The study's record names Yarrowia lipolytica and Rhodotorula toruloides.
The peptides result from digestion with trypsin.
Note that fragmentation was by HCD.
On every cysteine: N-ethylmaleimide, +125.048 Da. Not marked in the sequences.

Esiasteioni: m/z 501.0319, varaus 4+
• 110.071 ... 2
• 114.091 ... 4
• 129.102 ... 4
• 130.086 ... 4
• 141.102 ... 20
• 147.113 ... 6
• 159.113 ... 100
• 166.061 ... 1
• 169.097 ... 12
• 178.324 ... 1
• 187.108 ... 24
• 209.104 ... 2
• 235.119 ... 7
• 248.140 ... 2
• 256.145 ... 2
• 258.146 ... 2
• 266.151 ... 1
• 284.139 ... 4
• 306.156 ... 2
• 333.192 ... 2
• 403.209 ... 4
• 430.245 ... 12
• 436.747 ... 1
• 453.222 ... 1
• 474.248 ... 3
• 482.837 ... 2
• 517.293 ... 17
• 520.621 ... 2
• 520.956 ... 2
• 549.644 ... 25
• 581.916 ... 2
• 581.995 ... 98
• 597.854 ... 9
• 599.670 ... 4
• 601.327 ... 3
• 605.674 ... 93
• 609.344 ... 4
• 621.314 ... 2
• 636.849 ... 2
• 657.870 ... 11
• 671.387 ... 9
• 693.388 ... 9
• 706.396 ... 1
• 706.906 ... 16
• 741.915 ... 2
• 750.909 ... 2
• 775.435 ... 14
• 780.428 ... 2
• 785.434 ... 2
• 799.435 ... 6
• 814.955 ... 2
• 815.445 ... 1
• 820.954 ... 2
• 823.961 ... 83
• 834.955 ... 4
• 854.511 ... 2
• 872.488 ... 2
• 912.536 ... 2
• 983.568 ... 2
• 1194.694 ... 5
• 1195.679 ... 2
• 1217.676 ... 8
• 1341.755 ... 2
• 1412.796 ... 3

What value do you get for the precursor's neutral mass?
(m/z − 1.00728) × 4 = 2000.098 Da.

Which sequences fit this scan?
SVAPPHAFPSRPTLLPWK (0.99)

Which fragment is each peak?
immonium H (110.071), y1-H2O (129.102), y1-NH3 (130.086), y1 (147.113), a2 (159.113), b2-H2O (169.097), b2 (187.108), int. HA (209.104), int. PH (235.119), int. PW-CO (256.145), b3 (258.146), int. APP (266.151), int. PW (284.139), int. PHA (306.156), y2 (333.192), int. APPH (403.209), y3 (430.245), y15++++ (436.747), int. PHAF (453.222), y13+++ (517.293), y14+++ (549.644), y15+++ (581.995), y10++ (597.854), y16+++ (605.674), y11++ (671.387), y12++ (706.906), y13++ (775.435), y14-H2O++ (814.955), y14-NH3++ (815.445), y14++ (823.961), y7 (854.511), y15++ (872.488), y10 (1194.694), y11 (1341.755), y12 (1412.796)